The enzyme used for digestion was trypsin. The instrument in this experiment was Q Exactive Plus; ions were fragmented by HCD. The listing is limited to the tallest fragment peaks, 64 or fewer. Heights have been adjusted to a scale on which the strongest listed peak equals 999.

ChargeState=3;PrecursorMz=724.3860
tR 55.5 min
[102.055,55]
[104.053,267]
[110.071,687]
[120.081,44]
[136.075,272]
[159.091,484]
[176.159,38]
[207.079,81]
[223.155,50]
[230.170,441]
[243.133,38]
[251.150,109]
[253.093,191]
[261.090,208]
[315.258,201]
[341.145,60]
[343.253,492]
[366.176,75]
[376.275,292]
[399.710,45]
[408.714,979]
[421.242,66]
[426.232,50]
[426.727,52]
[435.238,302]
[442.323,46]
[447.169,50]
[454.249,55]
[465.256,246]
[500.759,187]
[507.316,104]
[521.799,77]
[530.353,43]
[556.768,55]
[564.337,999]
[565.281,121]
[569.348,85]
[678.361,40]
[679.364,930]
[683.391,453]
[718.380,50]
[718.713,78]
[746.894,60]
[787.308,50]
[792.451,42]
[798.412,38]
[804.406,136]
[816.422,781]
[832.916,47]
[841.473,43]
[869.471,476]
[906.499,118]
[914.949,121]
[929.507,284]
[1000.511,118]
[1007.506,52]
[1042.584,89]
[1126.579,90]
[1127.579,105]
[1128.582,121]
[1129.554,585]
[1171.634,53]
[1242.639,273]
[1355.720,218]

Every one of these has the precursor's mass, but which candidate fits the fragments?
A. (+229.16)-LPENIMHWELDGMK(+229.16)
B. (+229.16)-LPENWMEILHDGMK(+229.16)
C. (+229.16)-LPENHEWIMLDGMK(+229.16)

Answer: B

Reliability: 0.99
Identified fragments: [(102.055, "imm E"), (104.053, "imm M"), (110.071, "imm H"), (159.091, "imm W"), (223.155, "internal LH-CO"), (230.170, "tag ion"), (243.133, "internal EI"), (251.150, "internal LH"), (253.093, "internal HD"), (261.090, "internal ME"), (315.258, "a1"), (341.145, "internal PEN"), (343.253, "b1"), (366.176, "internal LHD"), (376.275, "y1"), (399.710, "y5-H2O++"), (408.714, "y5++"), (447.169, "internal WME"), (465.256, "y6++"), (507.316, "y2"), (521.799, "y7++"), (564.337, "y3"), (569.348, "b3"), (679.364, "y4"), (683.391, "b4"), (718.380, "prec-H2O+++"), (718.713, "prec-NH3+++"), (746.894, "b10++"), (787.308, "internal PENWME"), (798.412, "y5-H2O"), (804.406, "b11++"), (816.422, "y5"), (832.916, "b12++"), (841.473, "a5"), (869.471, "b5"), (914.949, "y13++"), (929.507, "y6"), (1000.511, "b6"), (1042.584, "y7"), (1129.554, "b7"), (1171.634, "y8"), (1242.639, "b8"), (1355.720, "b9")]